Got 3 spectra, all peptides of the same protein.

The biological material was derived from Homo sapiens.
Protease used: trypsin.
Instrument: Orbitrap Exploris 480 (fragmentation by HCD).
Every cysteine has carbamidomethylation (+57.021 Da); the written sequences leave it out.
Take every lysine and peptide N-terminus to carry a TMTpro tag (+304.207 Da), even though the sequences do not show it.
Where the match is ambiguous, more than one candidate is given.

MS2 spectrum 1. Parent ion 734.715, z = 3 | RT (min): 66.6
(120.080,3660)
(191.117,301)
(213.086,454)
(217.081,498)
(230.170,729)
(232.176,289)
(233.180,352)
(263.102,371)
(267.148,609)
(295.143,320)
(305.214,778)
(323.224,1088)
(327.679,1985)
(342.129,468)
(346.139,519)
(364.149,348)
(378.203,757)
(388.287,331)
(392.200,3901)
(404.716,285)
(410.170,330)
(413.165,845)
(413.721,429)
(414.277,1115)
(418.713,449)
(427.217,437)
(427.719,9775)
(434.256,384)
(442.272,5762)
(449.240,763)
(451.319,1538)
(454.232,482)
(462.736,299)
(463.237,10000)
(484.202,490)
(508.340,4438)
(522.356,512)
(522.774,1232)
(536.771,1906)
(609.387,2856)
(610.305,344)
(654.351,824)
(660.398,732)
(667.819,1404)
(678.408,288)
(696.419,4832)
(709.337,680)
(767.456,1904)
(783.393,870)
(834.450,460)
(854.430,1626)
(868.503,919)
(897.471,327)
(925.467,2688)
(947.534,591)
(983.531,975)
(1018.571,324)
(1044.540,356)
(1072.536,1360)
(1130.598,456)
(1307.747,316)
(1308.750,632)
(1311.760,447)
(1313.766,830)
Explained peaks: 451.32 (y1), 508.34 (y2), 609.39 (y3), 696.42 (y4), 767.46 (y5), 868.50 (y6), 983.53 (y7), 1130.60 (y8), 442.27 (b1), 654.35 (b3), 327.68 (b3++), 783.39 (b4), 392.20 (b4++), 854.43 (b5), 427.72 (b5++), 925.47 (b6), 463.24 (b6++), 1072.54 (b7), 536.77 (b7++), 610.31 (b8++), 667.82 (b9++), 678.41 (y4-H2O), 418.71 (b5-H2O++), 454.23 (b6-H2O++), 709.34 (b10-H2O++), 414.28 (a1), 897.47 (a6), 1044.54 (a7), 213.09 (int PD), 217.08 (int DT), 263.10 (int FD), 267.15 (int FF-CO), 295.14 (int FF), 342.13 (int PDE), 346.14 (int FDT-H2O), 364.15 (int FDT), 410.17 (int FFD), 413.17 (int PDEA), 484.20 (int PDEAA), 120.08 (immonium F), 305.21 (intact tag)
Candidate peptides:
1) HPDEAAFFDTASTGK - high, 99%

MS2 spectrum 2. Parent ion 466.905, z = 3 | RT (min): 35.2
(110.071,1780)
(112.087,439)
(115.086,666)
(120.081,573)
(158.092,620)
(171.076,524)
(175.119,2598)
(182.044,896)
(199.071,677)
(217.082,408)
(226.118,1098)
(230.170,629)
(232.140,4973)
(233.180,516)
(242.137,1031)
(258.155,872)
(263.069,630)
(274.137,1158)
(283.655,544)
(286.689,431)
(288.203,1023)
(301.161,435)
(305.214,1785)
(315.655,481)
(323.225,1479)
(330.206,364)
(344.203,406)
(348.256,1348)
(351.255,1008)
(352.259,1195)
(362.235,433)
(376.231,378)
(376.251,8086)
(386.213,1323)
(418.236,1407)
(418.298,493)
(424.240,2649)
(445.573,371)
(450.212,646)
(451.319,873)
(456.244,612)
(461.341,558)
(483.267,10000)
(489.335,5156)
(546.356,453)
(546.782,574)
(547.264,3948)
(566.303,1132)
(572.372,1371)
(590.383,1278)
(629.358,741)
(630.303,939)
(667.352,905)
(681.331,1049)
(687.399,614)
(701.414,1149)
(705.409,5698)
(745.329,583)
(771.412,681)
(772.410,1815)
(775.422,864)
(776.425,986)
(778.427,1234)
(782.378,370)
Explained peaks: 175.12 (y1), 450.21 (y3), 547.26 (y4), 274.14 (y4++), 376.25 (b1), 489.34 (b2), 590.38 (b3), 705.41 (b4), 158.09 (y1-NH3), 258.16 (y2-CH4SO), 386.21 (y3-CH4SO), 483.27 (y4-CH4SO), 242.14 (y4-CH4SO++), 630.30 (y5-CH4SO), 745.33 (y6-CH4SO), 572.37 (b3-H2O), 687.40 (b4-H2O), 348.26 (a1), 461.34 (a2), 445.57 (prec-CH4SO+++), 112.09 (immonium R-NH3), 305.21 (intact tag)
Candidate peptides:
1) ALTDM[Oxidation]PQM[Oxidation]R - high, 99%

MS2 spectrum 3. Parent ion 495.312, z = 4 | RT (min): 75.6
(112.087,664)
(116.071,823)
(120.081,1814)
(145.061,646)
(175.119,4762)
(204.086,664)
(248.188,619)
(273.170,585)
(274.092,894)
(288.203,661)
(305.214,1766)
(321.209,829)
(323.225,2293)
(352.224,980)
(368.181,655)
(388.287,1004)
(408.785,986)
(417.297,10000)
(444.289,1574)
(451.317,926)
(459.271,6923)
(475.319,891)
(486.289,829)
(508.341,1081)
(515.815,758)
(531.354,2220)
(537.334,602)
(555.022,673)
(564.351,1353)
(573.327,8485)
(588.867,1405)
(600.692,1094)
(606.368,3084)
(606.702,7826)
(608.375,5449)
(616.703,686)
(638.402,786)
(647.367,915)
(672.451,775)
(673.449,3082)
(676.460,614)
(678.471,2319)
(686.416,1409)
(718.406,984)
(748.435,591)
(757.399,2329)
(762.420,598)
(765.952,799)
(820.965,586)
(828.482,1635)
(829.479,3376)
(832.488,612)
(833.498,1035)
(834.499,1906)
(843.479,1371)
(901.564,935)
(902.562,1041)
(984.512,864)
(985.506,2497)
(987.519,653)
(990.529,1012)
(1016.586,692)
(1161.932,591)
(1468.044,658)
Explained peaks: 175.12 (y1), 288.20 (y2), 417.30 (y4++), 531.35 (y6++), 588.87 (y7++), 638.40 (y8++), 352.22 (b3++), 459.27 (b5++), 515.82 (b6++), 573.33 (b7++), 564.35 (b9+++), 902.56 (b10++), 408.79 (y4-NH3++), 686.42 (b3-NH3), 112.09 (immonium R-NH3), 305.21 (intact tag)
Candidate peptides:
1) RLEVDIDIKIR - high, 99%

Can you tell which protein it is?
Fibrinogen alpha chain (FGA, P02671).

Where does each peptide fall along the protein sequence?
RLEVDIDIKIR (168-178), ALTDMPQMR (250-258), HPDEAAFFDTASTGK (513-527).

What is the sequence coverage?
The protein has 866 residues and they cover 35 of them (4%).